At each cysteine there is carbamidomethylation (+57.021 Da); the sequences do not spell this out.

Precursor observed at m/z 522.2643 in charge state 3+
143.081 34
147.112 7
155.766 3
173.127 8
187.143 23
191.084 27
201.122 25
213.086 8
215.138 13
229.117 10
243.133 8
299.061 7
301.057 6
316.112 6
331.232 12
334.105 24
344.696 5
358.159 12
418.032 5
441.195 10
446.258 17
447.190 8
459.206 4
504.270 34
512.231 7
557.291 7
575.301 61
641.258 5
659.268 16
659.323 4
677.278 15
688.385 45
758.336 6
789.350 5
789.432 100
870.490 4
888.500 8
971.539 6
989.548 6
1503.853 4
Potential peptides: {"SMDLETVTLEDALK": "99%"}
Modifications: none; Chemical formula: C66H113N15O26S; Calculated mass: 1563.7702 Da; Bond coverage: 10 of 13; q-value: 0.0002
Peaks accounted for:
y7	789.43
y5	575.30
y6	688.39
a2	191.08
internal TV	201.12
b3	334.11
internal TL-CO	187.14
y4	446.26
b6-H2O	659.27
b6	677.28
internal TL	215.14
y3	331.23
internal DLE	358.16
internal DL	229.12
b4	447.19
internal LE	243.13
y8	888.50
internal TV-CO	173.13
y5-H2O	557.29
y1	147.11
internal EDA	316.11
b7-H2O	758.34
y9-H2O	971.54
y9	989.55
y6(2+)	344.70
internal DLET	459.21
y8-H2O	870.49

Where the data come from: Sampled organism(s): Mycolicibacterium smegmatis. Cleavage enzyme: trypsin. Fragmentation: HCD; instrument: Orbitrap Fusion Lumos.